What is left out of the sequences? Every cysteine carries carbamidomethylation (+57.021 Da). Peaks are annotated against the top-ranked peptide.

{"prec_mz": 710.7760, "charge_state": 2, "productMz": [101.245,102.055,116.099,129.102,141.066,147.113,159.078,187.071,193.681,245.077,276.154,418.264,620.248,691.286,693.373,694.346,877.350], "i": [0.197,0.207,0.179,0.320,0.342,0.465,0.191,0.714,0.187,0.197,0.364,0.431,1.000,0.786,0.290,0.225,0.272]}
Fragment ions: [(147.11, "y1+"), (276.15, "y2+"), (620.25, "y6+"), (691.29, "y7+"), (877.35, "y9+"), (187.07, "b2+"), (129.10, "y1-H2O+"), (159.08, "a2+"), (245.08, "DE internal"), (102.06, "E immonium")]
Sequences that fit: {"ADENNGEAGGDDEK": "90%"}
Calculated mass: 1419.5386 Da | Precursor error: -0.8 ppm | Intensity explained: 71% | Cleavages seen: 6 of 13 | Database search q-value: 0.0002 | From protein: Non-histone chromosomal protein HMG-14A-like (hmgn1a, A0A0R4IWN8) | Residues: 78-91 | Residues whose order the peaks leave open: A1-D2, E3-N5, G6-E7, G9-D12

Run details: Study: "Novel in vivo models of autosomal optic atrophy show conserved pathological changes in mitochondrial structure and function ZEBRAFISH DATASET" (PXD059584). Sample organism: Danio rerio. Conditions of this sample: material: larval heads. Proteins were digested with trypsin. The instrument used was Q Exactive. Peaks come from MaxQuant's processed lists, in which most multiply charged fragments are given as 1+.